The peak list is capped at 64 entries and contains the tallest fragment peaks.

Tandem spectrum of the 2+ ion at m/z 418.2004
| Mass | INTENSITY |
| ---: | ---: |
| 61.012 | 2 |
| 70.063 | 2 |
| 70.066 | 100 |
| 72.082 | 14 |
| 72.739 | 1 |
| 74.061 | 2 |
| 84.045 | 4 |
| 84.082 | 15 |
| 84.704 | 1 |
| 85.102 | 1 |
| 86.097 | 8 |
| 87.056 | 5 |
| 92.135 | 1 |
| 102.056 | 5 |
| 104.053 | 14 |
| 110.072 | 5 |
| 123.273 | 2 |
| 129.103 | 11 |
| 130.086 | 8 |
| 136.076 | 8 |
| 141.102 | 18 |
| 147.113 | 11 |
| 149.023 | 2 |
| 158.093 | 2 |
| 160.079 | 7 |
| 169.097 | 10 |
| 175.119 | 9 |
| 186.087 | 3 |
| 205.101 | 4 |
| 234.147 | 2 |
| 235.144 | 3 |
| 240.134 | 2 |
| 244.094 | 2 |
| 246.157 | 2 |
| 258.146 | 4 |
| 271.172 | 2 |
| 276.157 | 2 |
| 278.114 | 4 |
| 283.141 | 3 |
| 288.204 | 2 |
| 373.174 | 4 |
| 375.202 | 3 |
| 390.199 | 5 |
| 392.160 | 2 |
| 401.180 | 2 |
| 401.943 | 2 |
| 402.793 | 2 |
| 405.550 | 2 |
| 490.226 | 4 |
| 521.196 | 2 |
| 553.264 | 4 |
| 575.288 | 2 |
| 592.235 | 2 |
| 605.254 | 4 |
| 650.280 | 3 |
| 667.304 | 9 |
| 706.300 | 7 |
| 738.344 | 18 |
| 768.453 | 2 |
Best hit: PANYNEK (99%)
PTMs: none
Calculated monoisotopic mass: 834.3872 Da
Explained intensity: 68%
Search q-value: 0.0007
Observed mass: 834.386 Da
Ions assigned: 147.113 y(1), 276.157 y(2), 390.199 y(3), 553.264 y(4), 667.304 y(5), 738.344 y(6), 169.097 b(2), 283.141 b(3), 129.103 y(1)-H2O, 130.086 y(1)-NH3, 258.146 y(2)-H2O, 373.174 y(3)-NH3, 650.280 y(5)-NH3, 141.102 a(2), 158.093 internal AN-CO, 186.087 internal AN, 244.094 internal NE, 278.114 internal NY, 392.160 internal NYN, 70.066 imm P, 84.045 imm E-H2O, 84.082 imm K-NH3, 87.056 imm N, 102.056 imm E, 136.076 imm Y

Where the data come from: Digestion of the proteins employed trypsin. Frag. method: HCD.